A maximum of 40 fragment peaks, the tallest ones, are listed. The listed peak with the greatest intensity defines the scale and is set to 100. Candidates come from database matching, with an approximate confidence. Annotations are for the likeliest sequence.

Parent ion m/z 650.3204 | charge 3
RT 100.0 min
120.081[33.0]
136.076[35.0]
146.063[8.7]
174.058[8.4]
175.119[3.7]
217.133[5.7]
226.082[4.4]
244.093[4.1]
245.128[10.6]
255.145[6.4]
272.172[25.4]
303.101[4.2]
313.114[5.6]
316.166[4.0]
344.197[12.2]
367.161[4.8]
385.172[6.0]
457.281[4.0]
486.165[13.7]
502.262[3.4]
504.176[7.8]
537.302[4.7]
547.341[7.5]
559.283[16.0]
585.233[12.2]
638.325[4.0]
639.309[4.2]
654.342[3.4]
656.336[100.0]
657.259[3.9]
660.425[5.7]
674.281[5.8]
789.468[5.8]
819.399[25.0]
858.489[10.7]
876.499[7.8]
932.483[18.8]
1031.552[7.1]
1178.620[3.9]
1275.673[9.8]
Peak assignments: y1 +R at 175.119; y2 +P at 272.172; y4 +TE at 502.262; y5 +G at 559.283; y6 +P at 656.336; y7 +Y at 819.399; y8 +L at 932.483; y9 +V at 1031.552; y10 +F at 1178.620; y11 +P at 1275.673; b1 +(+42.01)-M at 174.058; b2 +E at 303.101; b4 +NS at 504.176; b6 +VA at 674.281; y2-NH3 at 255.145; y6-H2O at 638.325; y6-NH3 at 639.309; b4-H2O at 486.165; b5-H2O at 585.233; b6-NH3 at 657.259; a1 at 146.063; internal PF-CO at 217.133; internal EN-H2O at 226.082; internal EN at 244.093; internal PF at 245.128; internal APF at 316.166; internal PFV at 344.197; internal PGTE at 385.172; internal PFVL at 457.281; immonium F at 120.081; immonium Y at 136.076
Plausible peptides:
* (+42.01)-MENSVAPFVLYPGTEPR: firm
Elemental formula: C88H133N21O27S
Explained intensity: 88%
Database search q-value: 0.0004
From protein: Kelch repeat and BTB domain containing 11 (Kbtbd11, D4A5J1)
Species: Rattus norvegicus
Neutral mass: 1947.939 Da
Order not shown by the fragments: N3-S4, V5-A6, T14-E15

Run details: Species sampled: Rattus norvegicus. The sample: material: hippocampus; time: young adult (8 weeks old at start); tmt mix: ethanol gavage and water gavage rats; fraction: 19. Protease used: trypsin. Instrument used: Q Exactive HF.